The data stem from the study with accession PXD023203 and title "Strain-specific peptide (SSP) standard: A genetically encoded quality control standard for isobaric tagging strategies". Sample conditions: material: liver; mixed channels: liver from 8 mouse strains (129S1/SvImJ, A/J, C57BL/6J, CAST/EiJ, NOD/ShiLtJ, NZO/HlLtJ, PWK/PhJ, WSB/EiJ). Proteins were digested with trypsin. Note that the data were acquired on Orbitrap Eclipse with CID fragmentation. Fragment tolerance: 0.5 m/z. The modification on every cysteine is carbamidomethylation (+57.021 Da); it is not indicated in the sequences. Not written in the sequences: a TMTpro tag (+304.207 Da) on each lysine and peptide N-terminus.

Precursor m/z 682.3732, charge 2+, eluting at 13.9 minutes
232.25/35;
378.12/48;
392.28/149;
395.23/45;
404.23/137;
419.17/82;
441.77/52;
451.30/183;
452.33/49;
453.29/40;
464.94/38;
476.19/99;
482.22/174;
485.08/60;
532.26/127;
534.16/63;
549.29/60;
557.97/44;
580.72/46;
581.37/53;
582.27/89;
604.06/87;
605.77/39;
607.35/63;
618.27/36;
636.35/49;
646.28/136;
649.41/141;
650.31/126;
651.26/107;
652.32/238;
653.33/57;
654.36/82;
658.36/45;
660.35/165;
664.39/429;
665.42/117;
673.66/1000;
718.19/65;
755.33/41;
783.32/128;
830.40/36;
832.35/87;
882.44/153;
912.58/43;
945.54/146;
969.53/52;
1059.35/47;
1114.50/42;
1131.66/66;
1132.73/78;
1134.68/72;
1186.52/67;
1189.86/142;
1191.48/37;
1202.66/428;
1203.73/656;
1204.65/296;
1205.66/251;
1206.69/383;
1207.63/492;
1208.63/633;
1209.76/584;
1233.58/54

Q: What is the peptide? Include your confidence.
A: NLNHVSYGR [confident, 99%]

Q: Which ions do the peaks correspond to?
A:
| m/z | ion |
|---|---|
| 673.66 | precursor-H2O++ |
| 482.22 | y4 |
| 882.44 | b5 |
| 392.28 | b4++ |
| 945.54 | y8 |
| 646.28 | b3 |
| 783.32 | b4 |
| 532.26 | b2 |
| 832.35 | y7 |
| 419.17 | b1 |
| 718.19 | y6 |
| 581.37 | y5 |
| 969.53 | b6 |
| 378.12 | y3-NH3 |
| 395.23 | y3 |
| 1114.50 | b7-H2O |
| 618.27 | a3 |

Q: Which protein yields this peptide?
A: Glutamate dehydrogenase 1, mitochondrial (Glud1, P26443), residues 445 to 453.

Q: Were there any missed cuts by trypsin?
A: No.